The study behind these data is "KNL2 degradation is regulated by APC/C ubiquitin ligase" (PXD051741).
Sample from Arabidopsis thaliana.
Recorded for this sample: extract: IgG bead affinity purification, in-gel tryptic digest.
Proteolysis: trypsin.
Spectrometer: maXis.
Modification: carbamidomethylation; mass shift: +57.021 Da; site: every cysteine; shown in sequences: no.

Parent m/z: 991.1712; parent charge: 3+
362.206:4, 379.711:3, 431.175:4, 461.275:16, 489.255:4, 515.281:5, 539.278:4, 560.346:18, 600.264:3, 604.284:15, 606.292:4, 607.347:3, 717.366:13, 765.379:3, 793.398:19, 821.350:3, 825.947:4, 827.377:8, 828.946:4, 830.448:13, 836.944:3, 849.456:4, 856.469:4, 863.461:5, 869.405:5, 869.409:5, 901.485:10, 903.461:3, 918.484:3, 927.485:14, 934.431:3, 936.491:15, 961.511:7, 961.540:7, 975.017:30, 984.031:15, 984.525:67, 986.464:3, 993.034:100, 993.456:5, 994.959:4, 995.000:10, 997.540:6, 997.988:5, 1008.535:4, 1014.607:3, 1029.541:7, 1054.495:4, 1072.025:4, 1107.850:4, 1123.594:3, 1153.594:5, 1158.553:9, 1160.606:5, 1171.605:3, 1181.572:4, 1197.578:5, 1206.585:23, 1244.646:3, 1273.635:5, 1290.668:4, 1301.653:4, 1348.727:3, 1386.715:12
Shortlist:
#1 VYVVVPM(ox)WPEGLPESGSVQAILDWQR (strong, 90%)
Modified residues: oxidation on M7
Elemental formula: C137H207N33O39S
Theoretical neutral mass: 2970.4950 Da
Precursor mass error: -1.1 ppm
Bond coverage: 11 of 25
Measured neutral mass: 2970.492 Da
Order taken from the database: V1-V3, P6-G11, P13-V18, W24-R26
Identified fragments:
362.206:4 "b3", 379.711:3 "?", 431.175:4 "int. PM(ox)W", 461.275:16 "b4", 489.255:4 "y3", 515.281:5 "y8++", 539.278:4 "?", 560.346:18 "b5", 600.264:3 "?", 604.284:15 "y4", 606.292:4 "?", 607.347:3 "?", 717.366:13 "y5", 765.379:3 "?", 793.398:19 "y14++", 821.350:3 "?", 825.947:4 "?", 827.377:8 "?", 828.946:4 "?", 830.448:13 "y6", 836.944:3 "?", 849.456:4 "?", 856.469:4 "?", 863.461:5 "?", 869.405:5 "?", 869.409:5 "?", 901.485:10 "y7", 903.461:3 "?", 918.484:3 "?", 927.485:14 "?", 934.431:3 "?", 936.491:15 "?", 961.511:7 "?", 961.540:7 "?", 975.017:30 "?", 984.031:15 "?", 984.525:67 "?", 986.464:3 "?", 993.034:100 "?", 993.456:5 "?", 994.959:4 "?", 995.000:10 "?", 997.540:6 "?", 997.988:5 "?", 1008.535:4 "?", 1014.607:3 "?", 1029.541:7 "y8", 1054.495:4 "?", 1072.025:4 "?", 1107.850:4 "?", 1123.594:3 "?", 1153.594:5 "?", 1158.553:9 "?", 1160.606:5 "?", 1171.605:3 "?", 1181.572:4 "?", 1197.578:5 "y21-H2O++", 1206.585:23 "y21++", 1244.646:3 "?", 1273.635:5 "b11", 1290.668:4 "?", 1301.653:4 "?", 1348.727:3 "?", 1386.715:12 "b12"